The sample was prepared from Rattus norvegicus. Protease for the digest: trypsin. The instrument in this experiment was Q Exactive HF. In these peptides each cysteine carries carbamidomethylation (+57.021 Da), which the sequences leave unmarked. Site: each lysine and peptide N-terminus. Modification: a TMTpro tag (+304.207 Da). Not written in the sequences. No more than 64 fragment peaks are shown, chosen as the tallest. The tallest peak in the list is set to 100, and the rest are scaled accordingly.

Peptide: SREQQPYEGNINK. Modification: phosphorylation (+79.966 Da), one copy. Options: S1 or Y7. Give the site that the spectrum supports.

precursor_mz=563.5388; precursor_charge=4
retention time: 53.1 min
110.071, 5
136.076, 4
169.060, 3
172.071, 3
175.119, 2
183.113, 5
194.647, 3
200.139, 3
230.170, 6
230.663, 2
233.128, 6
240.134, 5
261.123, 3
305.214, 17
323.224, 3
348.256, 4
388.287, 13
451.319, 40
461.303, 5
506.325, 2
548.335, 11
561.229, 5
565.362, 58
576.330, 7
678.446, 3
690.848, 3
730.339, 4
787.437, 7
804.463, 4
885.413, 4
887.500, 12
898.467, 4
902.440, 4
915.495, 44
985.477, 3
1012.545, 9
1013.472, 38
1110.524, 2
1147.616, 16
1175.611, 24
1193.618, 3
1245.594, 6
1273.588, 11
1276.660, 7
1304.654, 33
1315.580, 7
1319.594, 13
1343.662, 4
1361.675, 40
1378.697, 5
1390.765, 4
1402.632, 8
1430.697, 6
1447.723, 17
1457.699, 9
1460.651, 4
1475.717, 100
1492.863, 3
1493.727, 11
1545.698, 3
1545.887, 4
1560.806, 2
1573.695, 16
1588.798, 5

The modification is located at S1, i.e. S[+79.9663]REQQPYEGNINK. ion(s): b4 at 885.413, b5 at 1013.472 and b6 at 1110.524 | fits: S1 | does not fit: Y7.

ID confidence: confident
Ion assignments:
451.319  y1
565.362  y2
678.446  y3
885.413  b4
1013.472  b5
1110.524  b6
1273.588  b7
1402.632  b8
1573.695  b10
548.335  y2-NH3
787.437  b4-H3PO4
915.495  b5-H3PO4
1012.545  b6-H3PO4
1175.611  b7-H3PO4
1304.654  b8-H3PO4
1361.675  b9-H3PO4
1475.717  b10-H3PO4
1588.798  b11-H3PO4
985.477  a5
1245.594  a7
1545.698  a10
172.071  int GN
233.128  int PY-CO
261.123  int PY
561.229  int PYEGN
136.076  Y immonium
305.214  tag ion